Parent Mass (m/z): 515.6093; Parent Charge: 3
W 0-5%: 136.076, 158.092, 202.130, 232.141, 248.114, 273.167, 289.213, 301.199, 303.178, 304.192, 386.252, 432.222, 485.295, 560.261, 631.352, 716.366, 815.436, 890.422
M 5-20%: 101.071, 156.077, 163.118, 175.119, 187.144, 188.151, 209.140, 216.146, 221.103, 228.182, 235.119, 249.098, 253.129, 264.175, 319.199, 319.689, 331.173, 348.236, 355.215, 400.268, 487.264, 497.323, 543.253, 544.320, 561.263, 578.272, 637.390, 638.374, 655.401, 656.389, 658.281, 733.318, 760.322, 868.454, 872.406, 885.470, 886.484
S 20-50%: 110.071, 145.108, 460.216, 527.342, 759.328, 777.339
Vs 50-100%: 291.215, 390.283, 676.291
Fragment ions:
291.22  y1
390.28  y2
527.34  y3
264.18  y3^2
655.40  y4
202.13  b1
331.17  b2
460.22  b3
561.26  b4
676.29  b5
777.34  b6
890.42  b7
578.27  b9^2
637.39  y4-H2O
638.37  y4-NH3
319.69  y4-NH3^2
543.25  b4-H2O
658.28  b5-H2O
759.33  b6-H2O
872.41  b7-H2O
303.18  a2
432.22  a3
101.07  immonium Q
110.07  immonium H
145.11  cleaved tag
Interpretation: [+144.1021]-GEETDTIQHVK[+144.1021], 0.99
Modified residues: an iTRAQ 4-plex tag on the N-terminus and an iTRAQ 4-plex tag on K11
Formula: C60[13C]6H109N17[15N]2O23
Calculated monoisotopic mass: 1543.8086 Da
Error: -1.6 ppm
Share of listed intensity explained: 67%
Protein: Carnitine O-palmitoyltransferase 1, liver isoform (Cpt1a, P97742)
Species: Mus musculus
Order not fixed by the main ion series: none

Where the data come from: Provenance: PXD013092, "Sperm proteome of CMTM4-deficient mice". The biological source of the sample is Mus musculus. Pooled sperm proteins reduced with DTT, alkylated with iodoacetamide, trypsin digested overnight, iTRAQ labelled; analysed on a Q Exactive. Proteolysis was carried out with trypsin. Instrument used: Q Exactive.